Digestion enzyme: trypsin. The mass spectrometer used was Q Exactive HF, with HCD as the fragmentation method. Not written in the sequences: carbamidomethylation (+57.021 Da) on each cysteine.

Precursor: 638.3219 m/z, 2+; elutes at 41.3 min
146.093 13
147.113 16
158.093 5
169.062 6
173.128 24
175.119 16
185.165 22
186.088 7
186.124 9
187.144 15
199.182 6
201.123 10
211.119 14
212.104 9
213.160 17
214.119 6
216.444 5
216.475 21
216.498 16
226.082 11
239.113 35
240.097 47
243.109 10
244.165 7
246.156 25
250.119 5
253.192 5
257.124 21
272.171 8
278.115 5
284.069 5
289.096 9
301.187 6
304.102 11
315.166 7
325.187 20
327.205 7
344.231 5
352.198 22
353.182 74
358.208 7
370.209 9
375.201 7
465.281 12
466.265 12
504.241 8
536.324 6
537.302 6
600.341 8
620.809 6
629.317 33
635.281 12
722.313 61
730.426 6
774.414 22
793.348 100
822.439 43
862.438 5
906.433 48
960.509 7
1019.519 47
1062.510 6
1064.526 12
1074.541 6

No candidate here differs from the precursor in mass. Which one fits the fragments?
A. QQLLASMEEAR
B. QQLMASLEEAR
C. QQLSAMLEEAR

A. Matched b and y fragment ions: 11 for A, 8 for B and 8 for C.

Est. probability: 0.99
Interpreted peaks: 793.348 y7, 353.182 b3-NH3, 722.313 y6, 906.433 y8, 240.097 b2-NH3, 1019.519 y9, 239.113 b2-H2O, 629.317 precursor-H2O++, 246.156 y2, 352.198 b3-H2O, 257.124 b2, 175.119 y1, 466.265 b4-NH3, 635.281 y5, 465.281 b4-H2O, 370.209 b3, 504.241 y4, 375.201 y3, 537.302 b5-NH3, 536.324 b5-H2O, 158.093 y1-NH3